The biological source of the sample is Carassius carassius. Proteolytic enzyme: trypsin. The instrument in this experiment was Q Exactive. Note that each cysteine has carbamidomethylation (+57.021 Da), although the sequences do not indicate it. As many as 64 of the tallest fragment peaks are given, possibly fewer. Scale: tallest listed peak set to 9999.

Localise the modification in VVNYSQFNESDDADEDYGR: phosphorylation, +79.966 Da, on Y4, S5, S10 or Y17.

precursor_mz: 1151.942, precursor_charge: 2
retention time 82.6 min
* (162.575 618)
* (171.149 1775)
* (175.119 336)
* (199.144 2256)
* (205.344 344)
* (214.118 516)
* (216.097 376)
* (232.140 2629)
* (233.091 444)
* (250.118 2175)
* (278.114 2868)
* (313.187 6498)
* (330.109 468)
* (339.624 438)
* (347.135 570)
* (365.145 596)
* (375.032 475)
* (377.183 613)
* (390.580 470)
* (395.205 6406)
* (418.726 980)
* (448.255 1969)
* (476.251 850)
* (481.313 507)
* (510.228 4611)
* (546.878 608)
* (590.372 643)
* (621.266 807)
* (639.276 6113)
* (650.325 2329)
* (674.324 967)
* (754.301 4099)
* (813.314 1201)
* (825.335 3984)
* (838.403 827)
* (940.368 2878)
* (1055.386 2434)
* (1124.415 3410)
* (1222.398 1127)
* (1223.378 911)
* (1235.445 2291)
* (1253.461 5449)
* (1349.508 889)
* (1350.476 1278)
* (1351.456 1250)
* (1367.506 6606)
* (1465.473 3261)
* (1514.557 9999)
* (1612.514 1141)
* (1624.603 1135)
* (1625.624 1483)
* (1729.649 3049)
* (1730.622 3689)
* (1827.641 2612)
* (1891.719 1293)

The observation of y11 at 1351.456, y12 at 1465.473 and y13 at 1612.514 is consistent with S10 and inconsistent with S5. Putting the modification on S10 matches y11 at 1351.456, y12 at 1465.473 and y15 at 1827.641; putting it on Y4 does not. y3 at 395.205, y4 at 510.228 and y5 at 639.276 can be matched with the modification on S10, but not with it on Y17. site: S10 | peptide: VVNYSQFNES[Phospho]DDADEDYGR.

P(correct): 0.99
Assignments: 1514.557 is y13-98; 1367.506 is y12-98; 313.187 is b3; 395.205 is y3; 639.276 is y5; 1253.461 is y11-98; 510.228 is y4; 754.301 is y6; 825.335 is y7; 1124.415 is y10-98; 1465.473 is y12; 1729.649 is y15-98; 940.368 is y8; 278.114 is NY internal; 232.140 is y2; 1827.641 is y15; 1055.386 is y9; 199.144 is b2; 250.118 is NY-28 internal; 448.255 is a4; 171.149 is a2; 1351.456 is y11; 1612.514 is y13; 1222.398 is y10; 674.324 is b6-17; 476.251 is b4; 838.403 is b7; 621.266 is y5-18; 377.183 is VNY internal; 365.145 is NYS internal; 347.135 is NYS-18 internal; 214.118 is VN internal; 216.097 is SQ internal; 175.119 is y1